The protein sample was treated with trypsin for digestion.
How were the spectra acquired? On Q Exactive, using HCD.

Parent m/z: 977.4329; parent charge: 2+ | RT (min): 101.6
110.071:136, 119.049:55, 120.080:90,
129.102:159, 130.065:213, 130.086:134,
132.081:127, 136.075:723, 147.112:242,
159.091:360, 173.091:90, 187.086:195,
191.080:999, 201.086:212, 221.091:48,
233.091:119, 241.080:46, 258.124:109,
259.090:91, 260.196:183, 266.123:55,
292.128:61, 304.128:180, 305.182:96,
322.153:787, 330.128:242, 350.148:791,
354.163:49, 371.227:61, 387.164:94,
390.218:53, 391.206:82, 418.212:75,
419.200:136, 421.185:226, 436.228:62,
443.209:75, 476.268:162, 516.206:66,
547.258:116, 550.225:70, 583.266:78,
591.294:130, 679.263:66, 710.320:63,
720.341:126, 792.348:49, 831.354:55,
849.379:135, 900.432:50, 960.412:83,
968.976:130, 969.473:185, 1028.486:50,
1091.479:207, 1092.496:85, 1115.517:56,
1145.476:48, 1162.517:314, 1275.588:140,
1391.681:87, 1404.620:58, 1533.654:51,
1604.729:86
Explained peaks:
ion	m/z
y1+	147.112
y2+	260.196
y4+	476.268
y5+	591.294
y6+	720.341
y7+	849.379
y9+	1091.479
y10+	1162.517
y11+	1275.588
y14+	1604.729
b2+	350.148
b3+	421.185
b4+	550.225
b5+	679.263
b6+	792.348
y1-H2O+	129.102
y1-NH3+	130.086
y3-H2O+	371.227
y10-NH3+	1145.476
b8-NH3+	960.412
a2+	322.153
AE-CO internal	173.091
AE internal	201.086
EE-H2O internal	241.080
WA internal	258.124
EE internal	259.090
AEE internal	330.128
WAE internal	387.164
AEEL internal	443.209
WAEE internal	516.206
imm(Y)	136.075
imm(W)	159.091
Proposed sequence: YWAEELANQEEDSELK
Confidence: 99%
Chemical formula: C85H124N20O33 | Error: -6.5 ppm | Share of listed intensity explained: 62% | Bond coverage: 12 of 15 | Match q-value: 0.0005